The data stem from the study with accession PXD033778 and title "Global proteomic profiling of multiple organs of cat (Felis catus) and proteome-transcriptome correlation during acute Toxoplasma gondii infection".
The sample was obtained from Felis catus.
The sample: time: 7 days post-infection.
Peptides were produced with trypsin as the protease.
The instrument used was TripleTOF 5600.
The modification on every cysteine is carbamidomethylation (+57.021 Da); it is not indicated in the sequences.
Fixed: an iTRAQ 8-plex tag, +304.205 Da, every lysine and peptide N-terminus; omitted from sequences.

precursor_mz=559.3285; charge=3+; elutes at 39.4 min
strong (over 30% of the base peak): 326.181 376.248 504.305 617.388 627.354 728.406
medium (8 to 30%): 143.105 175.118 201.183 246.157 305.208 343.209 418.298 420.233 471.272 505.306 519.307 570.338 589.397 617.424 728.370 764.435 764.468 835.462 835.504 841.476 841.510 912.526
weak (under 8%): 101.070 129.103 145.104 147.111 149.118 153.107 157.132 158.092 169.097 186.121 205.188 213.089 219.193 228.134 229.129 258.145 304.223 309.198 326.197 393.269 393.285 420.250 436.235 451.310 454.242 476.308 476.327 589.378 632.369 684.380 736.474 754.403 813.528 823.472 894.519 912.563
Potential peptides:
- AQLFALTGVQPAR (confidence 99%)
Mods: only the fixed ones; Monoisotopic mass: 1674.9724 Da; Matched intensity: 69%; Backbone bonds with an ion: 12 of 12; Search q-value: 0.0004; Protein: Ubiquitin carboxyl-terminal hydrolase (USP14, A0ABI7WMJ3); Protein positions: 110-122; Taxon: Felis catus; Order not fixed by the main ion series: none
Annotation: 175.118 is y1, 246.157 is y2, 343.209 is y3, 471.272 is y4, 570.338 is y5, 627.354 is y6, 728.406 is y7, 841.476 is y8, 912.526 is y9, 376.248 is b1, 504.305 is b2, 617.388 is b3, 764.468 is b4, 835.504 is b5, 158.092 is y1-NH3, 229.129 is y2-NH3, 326.181 is y3-NH3, 454.242 is y4-NH3, 823.472 is y8-H2O, 894.519 is y9-H2O, 476.308 is a2, 589.397 is a3, 169.097 is internal PA, 228.134 is internal VQ, 258.145 is internal TGV, 101.070 is Imm-Q, 505.306 is b2 M+1